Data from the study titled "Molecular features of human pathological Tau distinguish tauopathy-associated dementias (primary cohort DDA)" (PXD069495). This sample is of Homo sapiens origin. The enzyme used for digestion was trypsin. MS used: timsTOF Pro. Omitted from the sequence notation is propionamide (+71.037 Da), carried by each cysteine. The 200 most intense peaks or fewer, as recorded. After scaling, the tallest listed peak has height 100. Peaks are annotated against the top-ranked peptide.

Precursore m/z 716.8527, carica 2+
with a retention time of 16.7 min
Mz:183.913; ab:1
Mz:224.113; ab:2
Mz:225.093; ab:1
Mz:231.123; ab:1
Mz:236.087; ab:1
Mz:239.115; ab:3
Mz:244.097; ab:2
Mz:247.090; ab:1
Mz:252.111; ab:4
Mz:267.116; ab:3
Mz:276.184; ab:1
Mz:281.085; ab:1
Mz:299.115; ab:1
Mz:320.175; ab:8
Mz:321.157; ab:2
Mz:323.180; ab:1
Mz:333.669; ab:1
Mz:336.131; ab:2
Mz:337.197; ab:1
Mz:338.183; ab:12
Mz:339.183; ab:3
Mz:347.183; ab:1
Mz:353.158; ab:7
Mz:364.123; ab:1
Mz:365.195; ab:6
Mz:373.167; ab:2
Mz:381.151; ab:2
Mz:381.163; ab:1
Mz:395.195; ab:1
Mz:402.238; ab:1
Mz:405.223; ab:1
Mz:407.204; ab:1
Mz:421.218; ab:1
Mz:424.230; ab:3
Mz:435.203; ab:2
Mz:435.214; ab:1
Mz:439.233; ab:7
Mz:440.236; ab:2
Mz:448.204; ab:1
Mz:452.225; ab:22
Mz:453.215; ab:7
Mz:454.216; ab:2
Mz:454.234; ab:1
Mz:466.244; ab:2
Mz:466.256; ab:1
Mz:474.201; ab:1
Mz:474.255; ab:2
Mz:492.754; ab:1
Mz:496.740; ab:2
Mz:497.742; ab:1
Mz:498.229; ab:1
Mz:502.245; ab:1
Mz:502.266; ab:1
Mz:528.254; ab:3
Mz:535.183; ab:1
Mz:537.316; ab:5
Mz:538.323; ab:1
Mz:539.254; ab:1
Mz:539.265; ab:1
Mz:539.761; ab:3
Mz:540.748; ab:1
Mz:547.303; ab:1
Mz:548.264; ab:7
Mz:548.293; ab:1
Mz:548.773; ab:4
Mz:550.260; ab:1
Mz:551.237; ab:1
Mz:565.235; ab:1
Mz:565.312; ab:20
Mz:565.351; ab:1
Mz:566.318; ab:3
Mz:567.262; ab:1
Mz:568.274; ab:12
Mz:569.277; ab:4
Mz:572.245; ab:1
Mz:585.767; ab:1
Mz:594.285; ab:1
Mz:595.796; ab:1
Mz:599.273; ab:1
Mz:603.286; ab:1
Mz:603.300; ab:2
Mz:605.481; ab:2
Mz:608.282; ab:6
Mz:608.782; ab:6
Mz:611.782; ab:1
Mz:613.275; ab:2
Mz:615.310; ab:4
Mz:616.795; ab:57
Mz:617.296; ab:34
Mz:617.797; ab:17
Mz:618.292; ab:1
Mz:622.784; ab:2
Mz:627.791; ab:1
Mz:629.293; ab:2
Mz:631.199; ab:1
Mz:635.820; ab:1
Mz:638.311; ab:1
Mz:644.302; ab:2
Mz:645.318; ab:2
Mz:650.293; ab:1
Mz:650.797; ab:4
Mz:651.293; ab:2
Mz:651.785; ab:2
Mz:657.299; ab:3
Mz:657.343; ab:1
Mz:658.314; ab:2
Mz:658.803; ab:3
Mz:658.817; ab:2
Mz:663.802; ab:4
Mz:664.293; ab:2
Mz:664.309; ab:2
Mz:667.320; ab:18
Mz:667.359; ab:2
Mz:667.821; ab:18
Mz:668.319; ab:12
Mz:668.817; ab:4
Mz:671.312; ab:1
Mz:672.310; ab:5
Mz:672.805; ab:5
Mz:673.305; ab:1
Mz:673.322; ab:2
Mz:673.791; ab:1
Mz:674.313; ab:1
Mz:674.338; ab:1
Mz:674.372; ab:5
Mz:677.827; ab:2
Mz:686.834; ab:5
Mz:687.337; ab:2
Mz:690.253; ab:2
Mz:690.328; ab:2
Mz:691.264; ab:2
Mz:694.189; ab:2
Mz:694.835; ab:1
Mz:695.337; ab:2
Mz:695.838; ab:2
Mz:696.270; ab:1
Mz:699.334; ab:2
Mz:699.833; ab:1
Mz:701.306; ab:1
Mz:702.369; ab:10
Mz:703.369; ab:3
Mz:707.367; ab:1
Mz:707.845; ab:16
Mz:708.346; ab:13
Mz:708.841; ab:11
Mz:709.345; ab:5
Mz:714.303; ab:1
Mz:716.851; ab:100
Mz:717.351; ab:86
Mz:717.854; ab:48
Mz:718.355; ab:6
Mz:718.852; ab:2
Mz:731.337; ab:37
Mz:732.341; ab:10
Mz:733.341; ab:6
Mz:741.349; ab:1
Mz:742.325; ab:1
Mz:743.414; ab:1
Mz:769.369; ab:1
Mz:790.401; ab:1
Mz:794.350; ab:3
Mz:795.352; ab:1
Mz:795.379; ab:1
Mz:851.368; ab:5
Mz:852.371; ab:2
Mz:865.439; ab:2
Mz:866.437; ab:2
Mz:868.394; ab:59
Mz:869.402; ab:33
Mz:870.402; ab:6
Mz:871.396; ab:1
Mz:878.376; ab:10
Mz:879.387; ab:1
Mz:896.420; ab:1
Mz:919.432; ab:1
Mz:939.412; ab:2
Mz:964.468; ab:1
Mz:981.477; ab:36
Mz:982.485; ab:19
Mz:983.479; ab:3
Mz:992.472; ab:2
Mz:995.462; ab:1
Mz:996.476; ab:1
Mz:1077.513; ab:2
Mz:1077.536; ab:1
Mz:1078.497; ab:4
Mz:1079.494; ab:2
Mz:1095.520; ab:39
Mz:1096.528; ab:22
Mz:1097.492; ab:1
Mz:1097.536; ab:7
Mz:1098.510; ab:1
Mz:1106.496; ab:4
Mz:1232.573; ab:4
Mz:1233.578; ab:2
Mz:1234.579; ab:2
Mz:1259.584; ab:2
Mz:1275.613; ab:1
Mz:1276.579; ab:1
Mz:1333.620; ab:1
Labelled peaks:
y3	439.233
y4	568.274
y5	731.337
y6	868.394
y7	981.477
y9	1232.573
y9^2	616.795
y10	1333.620
y10^2	667.320
b3	338.183
b4	452.225
b5	565.312
b6	702.369
b7	865.439
b9	1095.520
b9^2	548.264
y2-NH3	321.157
y3-H2O	421.218
y4-H2O	550.260
y5-NH3	714.303
y6-NH3	851.368
y7-NH3	964.468
y9-NH3^2	608.282
y10-H2O^2	658.314
y10-NH3^2	658.803
b3-H2O	320.175
b4-NH3	435.203
b5-H2O	547.303
b9-H2O	1077.513
b9-NH3	1078.497
b9-H2O^2	539.265
a4	424.230
a5	537.316
a6	674.372
precursor-H2O^2	707.845
precursor^2	716.851
internal HN-CO	224.113
internal TH	239.115
internal HN	252.111
internal THN	353.158
internal HNI	365.195
internal THNI	466.244
internal NIHY	528.254
b3+i	339.183
y3+i	440.236
a5+i	538.323
b5+i	566.318
y4+i	569.277
y9-NH3^2+i	608.782
y9^2+i	617.296
y9^2+2i	617.797
y10-H2O^2+i	658.817
y10^2+i	667.821
y10^2+2i	668.319
y10^2+3i	668.817
b6+i	703.369
precursor-H2O^2+i	708.346
precursor-H2O^2+2i	708.841
precursor-H2O^2+3i	709.345
precursor^2+i	717.351
precursor^2+2i	717.854
precursor^2+3i	718.355
y5+i	732.341
y5+2i	733.341
y6-NH3+i	852.371
b7+i	866.437
y6+i	869.402
y6+2i	870.402
y7+i	982.485
b9-NH3+i	1079.494
b9+i	1096.528
b9+2i	1097.536
y9+i	1233.578
y9+2i	1234.579
Rank 1: VTHNIHYETYR
Reliability: very strong, 99%
Formula: C64H93N19O19
Bond coverage: 9 of 10
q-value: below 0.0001
Protein match: Neuronal-specific septin-3 (SEPTIN3, Q9UH03)
Organism: Homo sapiens
Neutral mass: 1431.691 Da
Termini: one end was not made by the enzyme